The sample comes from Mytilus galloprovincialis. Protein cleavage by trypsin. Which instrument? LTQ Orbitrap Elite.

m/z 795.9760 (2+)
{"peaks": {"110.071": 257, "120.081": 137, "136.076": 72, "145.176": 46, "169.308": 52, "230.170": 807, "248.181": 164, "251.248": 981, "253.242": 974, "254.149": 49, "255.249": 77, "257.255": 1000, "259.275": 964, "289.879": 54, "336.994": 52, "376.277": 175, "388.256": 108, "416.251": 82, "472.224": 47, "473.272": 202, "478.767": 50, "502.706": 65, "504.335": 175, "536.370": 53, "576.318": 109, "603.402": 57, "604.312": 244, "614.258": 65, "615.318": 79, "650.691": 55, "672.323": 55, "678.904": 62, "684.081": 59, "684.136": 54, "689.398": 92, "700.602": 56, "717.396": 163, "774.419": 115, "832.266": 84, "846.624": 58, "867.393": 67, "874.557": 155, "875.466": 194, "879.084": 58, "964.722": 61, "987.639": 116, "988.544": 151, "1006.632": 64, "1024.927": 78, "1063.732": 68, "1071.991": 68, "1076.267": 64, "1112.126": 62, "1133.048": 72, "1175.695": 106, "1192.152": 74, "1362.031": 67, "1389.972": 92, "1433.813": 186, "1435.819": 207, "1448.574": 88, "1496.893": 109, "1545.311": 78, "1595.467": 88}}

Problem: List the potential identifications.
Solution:
1. [TMT6plex]-WGMIGTLVQK[TMT6plex] 99%

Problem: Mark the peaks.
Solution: 376.277 (y1); 504.335 (y2); 603.402 (y3); 874.557 (y6); 987.639 (y7); 1175.695 (y9); 416.251 (b1); 473.272 (b2); 604.312 (b3); 717.396 (b4); 774.419 (b5); 875.466 (b6); 988.544 (b7); 388.256 (a1); 576.318 (a3); 689.398 (a4); 230.170 (whole tag)

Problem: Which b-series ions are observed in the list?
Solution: b1, b2, b3, b4, b5, b6 and b7.

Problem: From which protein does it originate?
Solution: adenylate kinase (MGAL_10B065799, A0A8B6BEU5), residues 497 to 506.

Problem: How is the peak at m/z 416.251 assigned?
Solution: The signal at m/z 416.251 corresponds to b1, namely the first residue (W), charge 1+.

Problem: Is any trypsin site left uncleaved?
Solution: Count: 0.